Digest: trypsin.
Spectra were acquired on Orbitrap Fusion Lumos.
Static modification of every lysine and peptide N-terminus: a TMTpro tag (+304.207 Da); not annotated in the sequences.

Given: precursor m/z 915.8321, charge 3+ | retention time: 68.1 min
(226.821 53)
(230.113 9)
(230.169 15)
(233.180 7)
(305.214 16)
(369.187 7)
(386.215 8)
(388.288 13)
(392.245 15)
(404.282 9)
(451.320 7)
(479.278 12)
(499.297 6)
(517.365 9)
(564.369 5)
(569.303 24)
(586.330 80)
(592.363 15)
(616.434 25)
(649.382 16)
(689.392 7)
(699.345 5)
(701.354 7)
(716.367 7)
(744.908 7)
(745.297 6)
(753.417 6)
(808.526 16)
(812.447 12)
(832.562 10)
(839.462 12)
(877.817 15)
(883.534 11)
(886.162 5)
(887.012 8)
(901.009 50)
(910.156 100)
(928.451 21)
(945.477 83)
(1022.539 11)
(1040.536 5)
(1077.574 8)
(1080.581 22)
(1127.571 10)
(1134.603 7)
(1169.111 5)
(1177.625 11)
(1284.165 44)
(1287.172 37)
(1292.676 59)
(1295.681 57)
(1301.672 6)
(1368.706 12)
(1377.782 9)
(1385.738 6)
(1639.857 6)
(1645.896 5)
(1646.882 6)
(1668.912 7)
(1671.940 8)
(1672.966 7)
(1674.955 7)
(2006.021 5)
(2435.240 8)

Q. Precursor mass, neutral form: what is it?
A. 2744.474 Da = 3 × (m/z − 1.00728).

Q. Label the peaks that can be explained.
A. {"y2": 230.113, "tag ion": 305.214, "y3-NH3": 369.187, "y3": 386.215, "b1": 392.245, "b2": 479.278, "y4": 499.297, "a3": 564.369, "y5-NH3": 569.303, "y5": 586.330, "b3": 592.363, "b4": 649.382, "y9^2": 689.392, "y6": 701.354, "int(PFDSIR)": 716.367, "y10-NH3^2": 744.908, "y10^2": 753.417, "b5": 812.447, "b12^2": 901.009, "precursor-NH3^3": 910.156, "y8-NH3": 928.451, "y8": 945.477, "b8": 1040.536, "y17^2": 1077.574, "b15^2": 1080.581, "b9": 1127.571, "y19-NH3^2": 1169.111, "y19^2": 1177.625, "b11": 1368.706, "y9": 1377.782}

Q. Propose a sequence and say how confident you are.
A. SSLGYNGGSLQKPFDSIRPN
Estimated probability: 0.99

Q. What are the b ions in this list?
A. b1, b2, b3, b4, b5, b8, b9, b11, b12 and b15.

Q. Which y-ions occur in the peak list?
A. y2, y3, y4, y5, y6, y8, y9, y10, y17 and y19.